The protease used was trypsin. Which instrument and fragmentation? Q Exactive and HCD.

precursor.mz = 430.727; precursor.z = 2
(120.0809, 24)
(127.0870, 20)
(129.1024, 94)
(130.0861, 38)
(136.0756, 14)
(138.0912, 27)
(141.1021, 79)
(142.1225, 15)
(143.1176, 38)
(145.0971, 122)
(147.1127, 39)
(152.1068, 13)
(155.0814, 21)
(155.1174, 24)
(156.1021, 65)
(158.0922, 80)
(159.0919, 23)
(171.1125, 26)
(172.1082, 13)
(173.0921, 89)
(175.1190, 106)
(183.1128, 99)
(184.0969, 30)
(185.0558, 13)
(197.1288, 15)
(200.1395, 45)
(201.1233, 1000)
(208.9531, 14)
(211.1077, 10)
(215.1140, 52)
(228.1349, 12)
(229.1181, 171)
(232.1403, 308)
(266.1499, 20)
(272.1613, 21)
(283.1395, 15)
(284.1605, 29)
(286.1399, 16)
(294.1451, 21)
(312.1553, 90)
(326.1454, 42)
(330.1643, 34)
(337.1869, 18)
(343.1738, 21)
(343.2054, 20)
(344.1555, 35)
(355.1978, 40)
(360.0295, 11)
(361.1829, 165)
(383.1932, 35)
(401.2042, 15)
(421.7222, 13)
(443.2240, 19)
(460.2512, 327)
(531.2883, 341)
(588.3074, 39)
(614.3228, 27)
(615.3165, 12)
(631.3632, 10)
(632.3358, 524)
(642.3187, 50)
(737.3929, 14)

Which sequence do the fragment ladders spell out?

The neutral mass of the precursor (m/z 430.727, 2+) is 859.439 Da.

y series read C-terminus first; origin at water plus a proton (19.018):
y1 175.1190: +156.1012 = R
y2 232.1403: +57.0213 = G
y3 361.1829: +129.0426 = E
y4 460.2512: +99.0683 = V
y5 531.2883: +71.0371 = A
y6 632.3358: +101.0475 = T
From the end of the y ladder to the whole peptide (MH+): 228.11 = a mass that would fit D + L/I, or E + V, or M + P

b ions, from the N-terminus, starting at a proton (1.007):
b2 229.1181: +228.1108 = a mass that would fit D + L/I, or E + V, or M + P
b3 330.1643: +101.0462 = T
b4 401.2042: +71.0399 = A

So far the sequence reads [228.1108]TAVEGR, with masses in place of the unread parts.

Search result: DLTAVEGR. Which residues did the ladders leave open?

- DL: calculated 228.111, observed 228.1108
Calculated mass 859.440 Da; observed 859.439 Da.

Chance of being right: 0.99
Fragment matches: 175.1190 y1, 232.1403 y2, 361.1829 y3, 460.2512 y4, 531.2883 y5, 266.1499 y5++, 632.3358 y6, 229.1181 b2, 330.1643 b3, 401.2042 b4, 158.0922 y1-NH3, 215.1140 y2-NH3, 343.1738 y3-H2O, 344.1555 y3-NH3, 443.2240 y4-NH3, 614.3228 y6-H2O, 211.1077 b2-H2O, 312.1553 b3-H2O, 383.1932 b4-H2O, 201.1233 a2, 421.7222 precursor-H2O++, 143.1176 int AV-CO, 145.0971 int TA-CO, 155.0814 int TA-H2O, 171.1125 int AV, 173.0921 int TA, 272.1613 int TAV, 286.1399 int VEG